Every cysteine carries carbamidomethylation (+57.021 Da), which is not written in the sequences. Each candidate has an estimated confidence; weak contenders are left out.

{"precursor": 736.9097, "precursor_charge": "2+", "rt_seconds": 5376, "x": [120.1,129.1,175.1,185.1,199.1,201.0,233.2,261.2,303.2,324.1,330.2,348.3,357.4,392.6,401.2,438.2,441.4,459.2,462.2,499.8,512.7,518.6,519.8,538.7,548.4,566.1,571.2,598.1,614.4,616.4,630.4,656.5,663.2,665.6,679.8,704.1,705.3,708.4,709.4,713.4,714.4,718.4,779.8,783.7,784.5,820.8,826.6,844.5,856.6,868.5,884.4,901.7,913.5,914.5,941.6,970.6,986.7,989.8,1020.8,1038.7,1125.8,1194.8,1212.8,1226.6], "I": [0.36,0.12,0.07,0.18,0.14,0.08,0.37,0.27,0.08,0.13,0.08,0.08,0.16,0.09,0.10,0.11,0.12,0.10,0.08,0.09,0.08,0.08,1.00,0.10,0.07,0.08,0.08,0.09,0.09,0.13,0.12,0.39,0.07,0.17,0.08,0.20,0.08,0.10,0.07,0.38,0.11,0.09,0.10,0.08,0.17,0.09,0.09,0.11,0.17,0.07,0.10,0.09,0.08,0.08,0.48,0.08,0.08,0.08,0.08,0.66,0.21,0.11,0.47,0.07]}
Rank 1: FLSSPPSLQDLLR, probability 99%
Modifications: none
Elemental formula: C67H109N17O20
Theoretical neutral mass: 1471.8035 Da
Precursor mass error: +0.9 ppm
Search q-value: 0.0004
Neutral mass: 1471.805 Da
Explained peaks:
ion	m/z
y7	844.5
y8	941.6
y9	1038.7
y9(2+)	519.8
y10	1125.8
y11	1212.8
b2	261.2
b3	348.3
y7-18	826.6
y9-18	1020.8
y11-18	1194.8
y11-18(2+)	598.1
b3-18	330.2
a2	233.2

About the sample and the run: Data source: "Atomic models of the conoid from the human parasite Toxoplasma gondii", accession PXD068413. The sample was obtained from Toxoplasma gondii. Enzyme: trypsin. Mass spectrometer: Orbitrap Eclipse. Fragment m/z values are accurate only to about 0.5.